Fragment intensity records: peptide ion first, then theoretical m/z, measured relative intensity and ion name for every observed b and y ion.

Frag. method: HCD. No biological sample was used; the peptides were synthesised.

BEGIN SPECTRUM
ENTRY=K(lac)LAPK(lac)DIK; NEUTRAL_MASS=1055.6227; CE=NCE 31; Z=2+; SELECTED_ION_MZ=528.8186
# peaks
147.113 (23) <y1>
260.197 (20) <y2>
314.207 (30) <b2>
336.700 (1) <y5++>
372.219 (4) <y6++>
375.224 (10) <y3>
385.245 (36) <b3>
482.297 (2) <b4>
575.340 (5) <y4>
672.393 (71) <y5>
682.413 (2) <b5>
743.430 (100) <y6>
797.440 (4) <b6>
856.514 (21) <y7>
910.524 (1) <b7>
END SPECTRUM

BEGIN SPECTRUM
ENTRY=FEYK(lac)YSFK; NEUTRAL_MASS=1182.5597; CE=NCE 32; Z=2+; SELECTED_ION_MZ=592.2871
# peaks
147.113 (73) <y1>
277.118 (84) <b2>
294.181 (28) <y2>
381.213 (49) <y3>
402.184 (12) <b5++>
440.182 (16) <b3>
519.234 (2) <b7++>
544.277 (75) <y4>
744.393 (62) <y5>
803.361 (2) <b5>
907.456 (100) <y6>
1036.499 (45) <y7>
END SPECTRUM

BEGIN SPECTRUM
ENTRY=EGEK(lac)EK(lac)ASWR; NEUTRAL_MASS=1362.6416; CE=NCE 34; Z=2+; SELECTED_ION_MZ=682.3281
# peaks
175.119 (42) <y1>
187.071 (10) <b2>
316.114 (1) <b3>
360.195 (2) <y5++>
361.198 (22) <y2>
448.230 (64) <y3>
458.717 (2) <b7++>
516.230 (4) <b4>
519.267 (83) <y4>
524.775 (9) <y7++>
595.272 (7) <b9++>
645.273 (3) <b5>
719.383 (85) <y5>
848.426 (100) <y6>
916.426 (1) <b7>
1048.542 (32) <y7>
1177.585 (6) <y8>
1234.606 (10) <y9>
END SPECTRUM

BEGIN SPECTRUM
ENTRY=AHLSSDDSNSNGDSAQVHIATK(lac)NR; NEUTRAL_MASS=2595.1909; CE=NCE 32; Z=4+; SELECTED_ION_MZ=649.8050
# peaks
175.119 (100) <y1>
209.103 (53) <b2>
289.162 (29) <y2>
295.666 (2) <y4++>
322.187 (55) <b3>
363.656 (8) <b7++>
380.216 (1) <y9+++>
407.172 (6) <b8++>
409.219 (10) <b4>
456.257 (37) <y7++>
471.248 (4) <y12+++>
496.251 (5) <b5>
564.731 (1) <b11++>
569.820 (1) <y9++>
590.326 (73) <y4>
605.339 (15) <y10++>
648.855 (88) <y11++>
661.363 (63) <y5>
706.368 (3) <y12++>
726.305 (29) <b7>
734.879 (43) <y13++>
774.447 (19) <y6>
791.900 (2) <y14++>
813.337 (24) <b8>
835.416 (10) <y15++>
911.506 (31) <y7>
927.380 (7) <b9>
1014.412 (3) <b10>
1138.633 (2) <y9>
END SPECTRUM